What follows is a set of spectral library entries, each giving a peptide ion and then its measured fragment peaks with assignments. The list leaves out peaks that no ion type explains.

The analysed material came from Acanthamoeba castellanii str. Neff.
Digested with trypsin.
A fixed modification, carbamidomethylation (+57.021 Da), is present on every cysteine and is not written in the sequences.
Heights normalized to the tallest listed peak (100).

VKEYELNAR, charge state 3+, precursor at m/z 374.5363
mz 360.199 intens 100 [y3]
mz 473.283 intens 51 [y4]
mz 175.119 intens 36 [y1]
mz 136.076 intens 32 [imm. Y]
mz 246.156 intens 30 [y2]
mz 102.055 intens 22 [imm. E]
mz 343.172 intens 21 [y3-NH3]
mz 649.318 intens 17 [b5]
mz 550.251 intens 14 [KEYE internal]
mz 765.390 intens 13 [y6]
mz 894.429 intens 12 [y7]
mz 876.424 intens 12 [y7-H2O]
mz 584.314 intens 10 [y5-H2O]
mz 1004.511 intens 10 [y8-H2O]
mz 357.212 intens 9 [b3]
mz 158.092 intens 9 [y1-NH3]
mz 1022.525 intens 7 [y8]
mz 228.170 intens 7 [b2]
mz 602.326 intens 7 [y5]
mz 275.103 intens 6 [EY-H2O internal]
mz 339.203 intens 6 [b3-H2O]
mz 520.280 intens 5 [b4]
mz 422.156 intens 5 [EYE internal]
mz 293.112 intens 4 [EY internal]
mz 456.256 intens 4 [y4-NH3]
mz 325.163 intens 4 [b5 2+]
Probability: 99%

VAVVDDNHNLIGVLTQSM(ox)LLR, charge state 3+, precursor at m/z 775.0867
mz 1077.539 intens 100 [b10]
mz 864.461 intens 77 [y7]
mz 1247.639 intens 76 [b12]
mz 1133.637 intens 60 [y10]
mz 171.113 intens 52 [b2]
mz 800.462 intens 52 [y7-CH4SO]
mz 1069.635 intens 39 [y10-CH4SO]
mz 964.444 intens 36 [b9]
mz 763.414 intens 35 [y6]
mz 635.355 intens 33 [y5]
mz 270.181 intens 30 [b3]
mz 1190.618 intens 30 [b11]
mz 977.544 intens 30 [y8]
mz 913.549 intens 28 [y8-CH4SO]
mz 1049.540 intens 28 [a10]
mz 143.118 intens 26 [a2]
mz 2054.064 intens 25 [y18]
mz 175.119 intens 19 [y1]
mz 1346.699 intens 16 [b13]
mz 571.357 intens 15 [y5-CH4SO]
mz 1246.726 intens 8 [y11]
mz 1060.511 intens 8 [b10-NH3]
mz 1077.072 intens 7 [y19 2+]
mz 215.139 intens 7 [LT internal]
mz 288.204 intens 7 [y2]
mz 548.320 intens 7 [y4]
mz 401.288 intens 5 [y3]
mz 187.144 intens 5 [LT-CO internal]
mz 1183.707 intens 5 [y11-CH4SO isotope]
mz 1182.713 intens 5 [y11-CH4SO]
Probability: 99%

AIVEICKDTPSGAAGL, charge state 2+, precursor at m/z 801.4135
mz 185.128 intens 100 [b2]
mz 1076.503 intens 75 [y11]
mz 413.240 intens 74 [b4]
mz 1030.522 intens 68 [b9]
mz 157.134 intens 68 [a2]
mz 572.304 intens 67 [y7]
mz 284.197 intens 49 [b3]
mz 1189.588 intens 44 [y12]
mz 1318.631 intens 41 [y13]
mz 229.118 intens 40 [VE internal]
mz 1059.483 intens 35 [y11-NH3]
mz 189.123 intens 34 [y2]
mz 132.102 intens 25 [y1]
mz 260.160 intens 24 [y3]
mz 916.475 intens 23 [y10]
mz 1417.701 intens 22 [y14]
mz 1342.672 intens 21 [b13]
mz 526.324 intens 20 [b5]
mz 1271.628 intens 20 [b12]
mz 1253.619 intens 18 [b12-H2O]
mz 929.476 intens 16 [b8]
mz 384.188 intens 15 [PSGAA internal]
mz 1058.494 intens 15 [y11-H2O]
mz 342.203 intens 15 [IVE internal]
mz 313.151 intens 15 [PSGA internal]
mz 1300.619 intens 14 [y13-H2O]
mz 385.243 intens 13 [a4]
mz 1012.513 intens 10 [b9-H2O]
mz 1196.603 intens 10 [b11-H2O]
mz 129.066 intens 9 [GA internal]
mz 673.353 intens 9 [y8]
mz 686.354 intens 9 [b6]
mz 498.328 intens 9 [a5]
mz 201.123 intens 8 [VE-CO internal]
mz 441.209 intens 7 [PSGAAG internal]
Probability: 99%